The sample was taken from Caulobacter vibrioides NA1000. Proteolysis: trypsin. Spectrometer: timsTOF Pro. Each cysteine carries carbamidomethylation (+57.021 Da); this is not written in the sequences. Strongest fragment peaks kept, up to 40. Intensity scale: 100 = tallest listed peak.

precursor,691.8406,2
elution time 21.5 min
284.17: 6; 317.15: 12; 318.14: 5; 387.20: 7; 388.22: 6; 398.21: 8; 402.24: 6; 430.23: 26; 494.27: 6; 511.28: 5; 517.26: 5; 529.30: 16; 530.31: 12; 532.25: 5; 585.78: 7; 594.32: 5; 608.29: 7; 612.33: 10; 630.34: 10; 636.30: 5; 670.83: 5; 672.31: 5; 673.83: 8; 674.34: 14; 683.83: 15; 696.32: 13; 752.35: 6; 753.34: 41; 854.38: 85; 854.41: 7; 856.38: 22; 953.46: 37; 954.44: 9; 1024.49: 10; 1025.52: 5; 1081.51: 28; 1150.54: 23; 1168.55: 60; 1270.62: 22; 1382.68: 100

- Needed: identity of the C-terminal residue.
  The residue is lysine (K).

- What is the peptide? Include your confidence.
  ITSGAVTGGFSEQ[Deamidated]K
Confidence: highly likely, 90%
Lower-ranked matches: none found

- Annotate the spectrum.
  284.17 b3-H2O, 430.23 b5, 511.28 b6-H2O, 529.30 b6, 532.25 y11-H2O++, 612.33 b7-H2O, 630.34 b7, 696.32 y6, 753.34 y7, 854.38 y8, 953.46 y9, 1024.49 y10, 1081.51 y11, 1150.54 y12-H2O, 1168.55 y12, 1382.68 precursor

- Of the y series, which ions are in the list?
  y6, y7, y8, y9, y10, y11 and y12.